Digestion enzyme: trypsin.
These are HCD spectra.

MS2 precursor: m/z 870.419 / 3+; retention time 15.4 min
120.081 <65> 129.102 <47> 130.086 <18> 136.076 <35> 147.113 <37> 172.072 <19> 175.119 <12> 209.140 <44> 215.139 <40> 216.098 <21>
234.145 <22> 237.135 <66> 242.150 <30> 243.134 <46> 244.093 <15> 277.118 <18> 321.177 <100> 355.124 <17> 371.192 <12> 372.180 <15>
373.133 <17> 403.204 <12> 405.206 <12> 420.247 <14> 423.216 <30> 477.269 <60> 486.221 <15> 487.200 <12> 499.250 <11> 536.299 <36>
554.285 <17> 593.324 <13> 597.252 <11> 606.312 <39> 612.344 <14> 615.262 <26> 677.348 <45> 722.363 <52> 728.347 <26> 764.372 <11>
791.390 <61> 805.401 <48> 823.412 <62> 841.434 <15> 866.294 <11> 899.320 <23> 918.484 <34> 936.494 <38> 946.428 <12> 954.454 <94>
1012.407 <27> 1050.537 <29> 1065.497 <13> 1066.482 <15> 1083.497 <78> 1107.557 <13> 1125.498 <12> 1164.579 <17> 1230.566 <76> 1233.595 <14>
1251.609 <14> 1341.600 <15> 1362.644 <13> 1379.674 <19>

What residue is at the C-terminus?
Lysine, i.e. K.

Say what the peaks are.
- y1, 147.113
- y2, 234.145
- y3, 321.177
- y4, 420.247
- y5, 477.269
- y6, 606.312
- y7, 677.348
- y8, 791.390
- y9, 954.454
- y10, 1083.497
- y11, 1230.566
- b2, 237.135
- b3, 423.216
- b4, 536.299
- b5, 593.324
- b6, 722.363
- b7, 823.412
- b8, 936.494
- b9, 1050.537
- b10, 1107.557
- b10 2+, 554.285
- b11, 1164.579
- b12, 1251.609
- b13, 1379.674
- y1-H2O, 129.102
- y1-NH3, 130.086
- y12-NH3, 1341.600
- b3-H2O, 405.206
- b7-H2O, 805.401
- b7-H2O 2+, 403.204
- b8-H2O, 918.484
- b12-H2O, 1233.595
- b13-NH3, 1362.644
- a2, 209.140
- internal NG, 172.072
- internal TI, 215.139
- internal SQ, 216.098
- internal FE, 277.118
- imm(F), 120.081
- imm(Y), 136.076

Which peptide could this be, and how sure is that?
HVWLGETINGGSQFEYNAEGVSSK (firm, 99%)